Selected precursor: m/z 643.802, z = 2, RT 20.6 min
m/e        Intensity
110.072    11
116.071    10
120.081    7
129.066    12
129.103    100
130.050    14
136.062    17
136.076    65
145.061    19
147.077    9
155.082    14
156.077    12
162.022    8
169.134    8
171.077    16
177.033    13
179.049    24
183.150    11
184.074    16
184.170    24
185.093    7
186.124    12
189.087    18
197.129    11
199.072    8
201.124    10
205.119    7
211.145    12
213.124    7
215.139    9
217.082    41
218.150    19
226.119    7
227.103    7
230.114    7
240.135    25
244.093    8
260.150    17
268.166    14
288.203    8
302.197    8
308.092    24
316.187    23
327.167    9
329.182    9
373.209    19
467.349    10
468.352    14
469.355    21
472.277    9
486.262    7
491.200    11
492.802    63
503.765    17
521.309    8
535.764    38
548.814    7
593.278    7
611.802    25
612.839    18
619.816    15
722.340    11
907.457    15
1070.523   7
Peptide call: TDYGKDLM[Oxidation]EKA (99%)
Modifications: oxidation on M8
Intensity explained: 27%
Bond coverage: 5 of 10
From protein: Apolipoprotein A-II (Apoa2, P09813)
Taxon: Mus musculus
Order taken from the database: G4-K5, D6-E9, K10-A11
Annotation: 218.150 -> y2+, 722.340 -> y6+, 907.457 -> y8+, 1070.523 -> y9+, 535.764 -> y9++, 593.278 -> y10++, 217.082 -> b2+, 201.124 -> y2-NH3+, 329.182 -> y3-H2O+, 503.765 -> y9-CH4SO++, 199.072 -> b2-H2O+, 189.087 -> a2+, 611.802 -> precursor-CH4SO++, 136.076 -> Y immonium

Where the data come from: The specimen is from Mus musculus. No enzymatic digestion preceded the measurement of these peptides. The technique used to fragment the peptides was HCD.